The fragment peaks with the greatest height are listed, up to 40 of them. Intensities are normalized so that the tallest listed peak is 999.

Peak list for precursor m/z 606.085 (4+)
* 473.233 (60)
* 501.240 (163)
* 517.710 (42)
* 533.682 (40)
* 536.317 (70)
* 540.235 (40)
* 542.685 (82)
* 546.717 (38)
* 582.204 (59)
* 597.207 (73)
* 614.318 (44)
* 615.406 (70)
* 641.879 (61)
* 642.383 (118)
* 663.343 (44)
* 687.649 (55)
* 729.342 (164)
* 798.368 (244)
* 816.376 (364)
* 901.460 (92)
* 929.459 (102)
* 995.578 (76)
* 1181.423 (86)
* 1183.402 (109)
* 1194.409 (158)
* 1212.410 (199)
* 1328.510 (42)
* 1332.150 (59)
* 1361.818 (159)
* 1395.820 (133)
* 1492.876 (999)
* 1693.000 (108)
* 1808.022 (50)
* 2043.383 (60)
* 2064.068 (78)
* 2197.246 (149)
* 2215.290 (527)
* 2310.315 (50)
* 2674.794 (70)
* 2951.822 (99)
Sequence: RETNLDSLPLVDTHSKRTLLI - 0.90
PTMs: none
Explained intensity: 52%
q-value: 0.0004
Protein: Vimentin (VIM, P08670)
Species: Homo sapiens
Precursor neutral mass: 2420.311 Da
Interpreted peaks: 501.240 = b4, 614.318 = b5, 615.406 = y5, 641.879 = y11++, 663.343 = internal PLVDTH, 729.342 = b6, 798.368 = b7-H2O, 816.376 = b7, 901.460 = a8, 929.459 = b8, 1395.820 = y12, 1492.876 = y13, 1693.000 = y15, 1808.022 = y16, 2064.068 = b18

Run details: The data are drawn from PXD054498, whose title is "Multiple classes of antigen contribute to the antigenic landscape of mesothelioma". organism=Homo sapiens. The study maps the HLA class I immunopeptidome of mesothelioma to find candidate vaccine antigens such as cancer-testis antigens, endogenous retrovirus peptides and modified peptides. This deposit holds four pleural effusion cell samples, one per patient with epithelioid mesothelioma, each analysed once; there is no control group. Sample conditions: material: pleural effusion cells; clinical group: epithelioid malignant pleural mesothelioma; extract: HLA class I peptides (W6/32 immunoprecipitation). The peptides under study were measured in the absence of a protease digestion step. MS/MS acquired on Bruker Daltonics timsTOF series.